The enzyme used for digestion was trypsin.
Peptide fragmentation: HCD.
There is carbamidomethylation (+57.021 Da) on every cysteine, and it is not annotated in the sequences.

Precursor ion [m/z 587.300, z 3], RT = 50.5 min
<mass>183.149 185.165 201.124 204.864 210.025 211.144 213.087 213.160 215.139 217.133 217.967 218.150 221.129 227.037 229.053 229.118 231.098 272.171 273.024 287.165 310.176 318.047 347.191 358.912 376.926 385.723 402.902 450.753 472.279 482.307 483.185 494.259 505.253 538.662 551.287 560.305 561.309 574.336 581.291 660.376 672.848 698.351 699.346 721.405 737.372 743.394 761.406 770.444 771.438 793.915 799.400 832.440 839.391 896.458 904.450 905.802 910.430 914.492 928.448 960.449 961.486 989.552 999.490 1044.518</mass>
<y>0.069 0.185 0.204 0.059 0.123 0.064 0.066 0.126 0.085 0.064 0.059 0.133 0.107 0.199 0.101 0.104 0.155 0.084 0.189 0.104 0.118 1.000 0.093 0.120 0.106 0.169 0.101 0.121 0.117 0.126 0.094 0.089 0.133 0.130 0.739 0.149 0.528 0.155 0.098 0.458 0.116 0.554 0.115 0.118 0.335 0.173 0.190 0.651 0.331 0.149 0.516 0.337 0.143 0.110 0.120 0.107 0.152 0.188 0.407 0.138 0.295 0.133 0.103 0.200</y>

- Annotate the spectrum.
  201.124 [y2-NH3], 218.150 [y2], 287.165 [b5++], 347.191 [y3], 472.279 [b4], 494.259 [y4], 551.287 [y5], 581.291 [precursor-H2O+++], 698.351 [y6], 743.394 [b7-H2O], 761.406 [b7], 799.400 [y7], 832.440 [b8], 910.430 [y8-H2O], 928.448 [y8], 961.486 [b9], 999.490 [y9], 1044.518 [b10-H2O]

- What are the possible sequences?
  KTEITSTAETFGFEAK
Confidence: 0.99

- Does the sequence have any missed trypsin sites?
  Uncut after K1; total 1.

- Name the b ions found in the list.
  b4, b5, b7, b8 and b9.